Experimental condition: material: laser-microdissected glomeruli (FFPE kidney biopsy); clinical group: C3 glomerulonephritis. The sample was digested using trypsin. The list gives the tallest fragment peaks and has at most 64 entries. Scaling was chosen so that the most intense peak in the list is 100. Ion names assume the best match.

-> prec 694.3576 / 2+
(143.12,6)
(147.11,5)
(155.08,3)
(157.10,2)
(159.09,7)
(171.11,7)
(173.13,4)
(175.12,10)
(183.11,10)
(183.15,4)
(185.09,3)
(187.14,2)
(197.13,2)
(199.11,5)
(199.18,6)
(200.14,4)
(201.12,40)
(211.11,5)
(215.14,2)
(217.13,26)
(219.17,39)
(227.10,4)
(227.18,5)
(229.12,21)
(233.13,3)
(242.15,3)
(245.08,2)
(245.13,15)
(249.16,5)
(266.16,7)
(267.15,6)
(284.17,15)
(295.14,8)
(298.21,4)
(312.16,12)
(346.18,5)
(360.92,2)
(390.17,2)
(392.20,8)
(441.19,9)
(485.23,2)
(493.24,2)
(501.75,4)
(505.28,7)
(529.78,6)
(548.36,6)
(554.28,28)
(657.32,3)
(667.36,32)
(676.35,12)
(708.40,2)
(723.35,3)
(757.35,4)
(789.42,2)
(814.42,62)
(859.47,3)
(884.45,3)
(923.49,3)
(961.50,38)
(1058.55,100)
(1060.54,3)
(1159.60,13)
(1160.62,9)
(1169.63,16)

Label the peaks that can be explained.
{"175.12": "y1+", "441.19": "y3+", "554.28": "y4+", "667.36": "y5+", "814.42": "y6+", "961.50": "y7+", "1058.55": "y8+", "529.78": "y8++", "1159.60": "y9+", "229.12": "b2+", "211.11": "b2-H2O+", "312.16": "b3-H2O+", "201.12": "a2+", "171.11": "internal TP-CO", "199.11": "internal TP", "199.18": "internal II-CO", "217.13": "internal PF-CO", "227.18": "internal II", "245.13": "internal PF", "267.15": "internal FF-CO", "295.14": "internal FF", "346.18": "internal TPF", "392.20": "internal PFF", "493.24": "internal TPFF", "505.28": "internal PFFI"}

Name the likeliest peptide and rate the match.
EVTPFFIIYCR (99%)

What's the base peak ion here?
The identity of the m/z 1058.55 peak is y8+: the last 8 residues (PFFIIYCR), charge 1+.

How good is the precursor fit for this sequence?
Theoretical m/z = 694.3576, thus error = 0.0 ppm.

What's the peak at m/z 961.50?
m/z 961.50 corresponds to y7+, i.e. the last 7 residues (FFIIYCR), charge 1+.